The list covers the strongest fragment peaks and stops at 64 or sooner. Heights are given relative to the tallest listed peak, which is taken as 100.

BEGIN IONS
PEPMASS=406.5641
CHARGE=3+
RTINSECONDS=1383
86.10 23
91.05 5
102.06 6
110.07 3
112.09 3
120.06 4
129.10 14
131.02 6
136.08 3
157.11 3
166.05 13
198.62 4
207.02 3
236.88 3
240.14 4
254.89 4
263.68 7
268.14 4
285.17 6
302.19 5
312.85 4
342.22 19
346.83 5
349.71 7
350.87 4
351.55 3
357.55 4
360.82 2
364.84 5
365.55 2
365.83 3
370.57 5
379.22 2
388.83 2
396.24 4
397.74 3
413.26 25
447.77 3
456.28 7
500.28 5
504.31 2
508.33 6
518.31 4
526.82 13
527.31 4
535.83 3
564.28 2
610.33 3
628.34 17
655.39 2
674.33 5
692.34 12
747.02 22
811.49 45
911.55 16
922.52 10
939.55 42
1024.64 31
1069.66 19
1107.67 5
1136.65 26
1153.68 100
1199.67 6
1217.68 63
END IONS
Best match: RQKIQRELM(+15.99)
ID confidence: 0.99
Modified residues: oxidation on M9
Elemental formula: C50H92N18O15S
Monoisotopic mass: 1216.6710 Da
Precursor error: -0.5 ppm
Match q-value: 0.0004
Protein match: Zinc finger CCCH domain-containing protein 13 (ZC3H13, Q5T200)
Protein positions: 170-178
Measured neutral mass: 1216.670 Da
Residues the ladder does not order: R1-Q2, R6-E7
Fragment annotation: 166.05 = y1 | 564.28 = y4 | 692.34 = y5 | 285.17 = b2 | 413.26 = b3 | 263.68 = b4^2 | 939.55 = b7 | 526.82 = b8^2 | 500.28 = y4-CH4SO | 628.34 = y5-CH4SO | 674.33 = y5-H2O | 268.14 = b2-NH3 | 396.24 = b3-NH3 | 198.62 = b3-NH3^2 | 508.33 = b4-H2O | 922.52 = b7-NH3 | 518.31 = b8-NH3^2 | 911.55 = a7 | 1217.68 = parent | 86.10 = L/I immonium | 102.06 = E immonium | 112.09 = R-NH3 immonium

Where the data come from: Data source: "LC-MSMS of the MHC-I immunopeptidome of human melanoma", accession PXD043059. The origin of the sample is Homo sapiens. Experimental condition: extract: MHC class I immunoprecipitated peptides. There was no protease digestion in this experiment. Mass spectrometer used: orbitrap.